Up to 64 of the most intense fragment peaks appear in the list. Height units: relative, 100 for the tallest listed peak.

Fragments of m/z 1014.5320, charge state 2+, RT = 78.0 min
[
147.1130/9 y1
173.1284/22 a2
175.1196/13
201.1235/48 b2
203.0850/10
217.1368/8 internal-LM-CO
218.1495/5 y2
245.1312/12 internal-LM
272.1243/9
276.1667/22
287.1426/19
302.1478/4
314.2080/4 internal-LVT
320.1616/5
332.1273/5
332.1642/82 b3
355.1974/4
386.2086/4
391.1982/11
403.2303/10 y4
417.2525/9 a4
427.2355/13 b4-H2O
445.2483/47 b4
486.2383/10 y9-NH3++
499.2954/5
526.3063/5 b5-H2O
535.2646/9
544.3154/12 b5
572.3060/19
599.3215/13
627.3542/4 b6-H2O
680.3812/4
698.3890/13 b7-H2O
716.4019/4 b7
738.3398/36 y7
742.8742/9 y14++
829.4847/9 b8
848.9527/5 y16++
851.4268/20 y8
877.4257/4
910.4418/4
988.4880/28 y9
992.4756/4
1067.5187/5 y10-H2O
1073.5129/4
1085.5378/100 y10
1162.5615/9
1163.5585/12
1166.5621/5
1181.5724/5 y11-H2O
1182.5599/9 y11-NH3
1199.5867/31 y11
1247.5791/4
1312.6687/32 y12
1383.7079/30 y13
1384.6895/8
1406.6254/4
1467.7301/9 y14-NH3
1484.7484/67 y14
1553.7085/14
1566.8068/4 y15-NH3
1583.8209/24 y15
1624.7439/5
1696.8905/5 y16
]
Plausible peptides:
* SLMLVTALNPHIGYDNAAK: 99%
Elemental formula: C90H146N24O27S
Theoretical neutral mass: 2027.0510 Da
Precursor error: -0.8 ppm
Bond coverage: 14 of 18
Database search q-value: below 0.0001
Organism: Myxococcus xanthus
Order not fixed by the main ion series: S1-L2, G13-D15, N16-A17

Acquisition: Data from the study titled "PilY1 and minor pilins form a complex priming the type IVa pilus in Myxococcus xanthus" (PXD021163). In terms of species, the sample is from Myxococcus xanthus DK 1622. The digestion used trypsin. Acquired on Q Exactive.